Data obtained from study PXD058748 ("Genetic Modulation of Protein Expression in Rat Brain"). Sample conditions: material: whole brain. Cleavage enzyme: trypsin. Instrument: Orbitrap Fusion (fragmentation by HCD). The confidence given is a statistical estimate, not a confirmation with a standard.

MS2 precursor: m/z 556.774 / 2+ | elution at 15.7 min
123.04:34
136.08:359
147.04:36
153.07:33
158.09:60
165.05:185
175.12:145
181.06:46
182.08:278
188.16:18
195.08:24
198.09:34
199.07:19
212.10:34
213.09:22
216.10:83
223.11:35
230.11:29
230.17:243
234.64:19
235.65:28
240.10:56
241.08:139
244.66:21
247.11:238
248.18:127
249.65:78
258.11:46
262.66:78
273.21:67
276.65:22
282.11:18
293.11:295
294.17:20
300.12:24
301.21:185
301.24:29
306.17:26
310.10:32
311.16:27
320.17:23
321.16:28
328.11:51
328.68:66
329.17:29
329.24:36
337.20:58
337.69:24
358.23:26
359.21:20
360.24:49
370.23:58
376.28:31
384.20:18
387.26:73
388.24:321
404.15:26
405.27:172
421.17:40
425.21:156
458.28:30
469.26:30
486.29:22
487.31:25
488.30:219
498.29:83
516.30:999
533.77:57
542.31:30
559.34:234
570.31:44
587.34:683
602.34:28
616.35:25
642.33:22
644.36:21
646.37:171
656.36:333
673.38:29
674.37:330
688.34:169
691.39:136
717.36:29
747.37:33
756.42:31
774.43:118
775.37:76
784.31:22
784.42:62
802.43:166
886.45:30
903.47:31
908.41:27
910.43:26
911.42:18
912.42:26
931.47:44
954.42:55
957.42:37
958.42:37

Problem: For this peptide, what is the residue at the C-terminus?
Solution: Y, that is, tyrosine.

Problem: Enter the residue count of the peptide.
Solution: Residue count: 8.

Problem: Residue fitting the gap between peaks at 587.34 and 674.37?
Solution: The gap equals 87.03 and corresponds to serine (S), which has a residue mass of 87.03.

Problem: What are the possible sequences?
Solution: [TMT6plex]-ASQASQEY, 99%

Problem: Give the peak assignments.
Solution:
  136.08 Y immonium
  182.08 y1
  198.09 internal SQ-18
  216.10 internal SQ
  230.11 internal QE-28
  230.17 whole tag
  240.10 internal QE-18
  258.11 internal QE
  273.21 a1
  293.11 y2-18
  301.21 b1
  360.24 a2
  370.23 b2-18
  388.24 b2
  421.17 y3-18
  488.30 a3
  498.29 b3-18
  516.30 b3
  559.34 a4
  570.31 b4-17
  587.34 b4
  646.37 a5
  656.36 b5-18
  674.37 b5
  774.43 a6
  784.42 b6-18
  802.43 b6
  903.47 a7
  931.47 b7